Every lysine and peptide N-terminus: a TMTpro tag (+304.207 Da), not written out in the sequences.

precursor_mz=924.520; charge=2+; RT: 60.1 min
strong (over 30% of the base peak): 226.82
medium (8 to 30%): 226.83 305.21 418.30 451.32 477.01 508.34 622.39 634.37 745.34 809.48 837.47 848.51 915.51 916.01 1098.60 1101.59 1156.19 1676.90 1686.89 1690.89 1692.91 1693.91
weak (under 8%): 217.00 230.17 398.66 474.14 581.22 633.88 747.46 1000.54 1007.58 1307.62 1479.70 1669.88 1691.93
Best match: LSEITYSQNGK, 99%
PTMs: only the fixed ones | Calculated monoisotopic mass: 1847.0286 Da | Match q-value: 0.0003 | Precursor neutral mass: 1847.025 Da | Residues whose order the peaks leave open: S2-E3
Explained peaks: {"intact tag": 305.21, "b1": 418.30, "y1": 451.32, "y2": 508.34, "y3": 622.39, "b3": 634.37, "b4": 747.46, "y5": 837.47, "b5": 848.51, "parent-18^2": 915.51, "parent-17^2": 916.01, "y6": 1000.54, "b7": 1098.60, "y7": 1101.59}

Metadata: Peptides were produced with trypsin as the protease. Recorded on Orbitrap Fusion Lumos.